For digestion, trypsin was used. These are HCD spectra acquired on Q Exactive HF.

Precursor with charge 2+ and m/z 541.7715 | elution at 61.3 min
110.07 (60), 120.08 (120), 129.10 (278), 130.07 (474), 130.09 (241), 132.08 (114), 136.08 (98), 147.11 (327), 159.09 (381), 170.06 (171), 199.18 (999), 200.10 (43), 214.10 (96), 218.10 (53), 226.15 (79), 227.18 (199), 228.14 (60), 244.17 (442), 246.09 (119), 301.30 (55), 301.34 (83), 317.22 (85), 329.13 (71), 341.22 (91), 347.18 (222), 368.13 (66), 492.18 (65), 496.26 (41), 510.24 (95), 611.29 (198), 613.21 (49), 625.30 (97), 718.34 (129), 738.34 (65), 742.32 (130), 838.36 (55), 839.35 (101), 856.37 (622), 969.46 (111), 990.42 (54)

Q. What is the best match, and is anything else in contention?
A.
#1 LINMTYCPK, probability 99%

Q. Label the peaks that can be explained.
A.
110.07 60 n/a
120.08 120 n/a
129.10 278 y1-H2O+
130.07 474 n/a
130.09 241 y1-NH3+
132.08 114 n/a
136.08 98 imm Y
147.11 327 y1+
159.09 381 n/a
170.06 171 n/a
199.18 999 a2+
200.10 43 n/a
214.10 96 n/a
218.10 53 internal-NM-CO
226.15 79 y2-H2O+
227.18 199 b2+
228.14 60 internal-IN
244.17 442 y2+
246.09 119 internal-NM
301.30 55 n/a
301.34 83 n/a
317.22 85 n/a
329.13 71 n/a
341.22 91 b3+
347.18 222 y3+
368.13 66 internal-TYC
492.18 65 n/a
496.26 41 n/a
510.24 95 y4+
611.29 198 y5+
613.21 49 n/a
625.30 97 n/a
718.34 129 n/a
738.34 65 n/a
742.32 130 y6+
838.36 55 y7-H2O+
839.35 101 y7-NH3+
856.37 622 y7+
969.46 111 y8+
990.42 54 n/a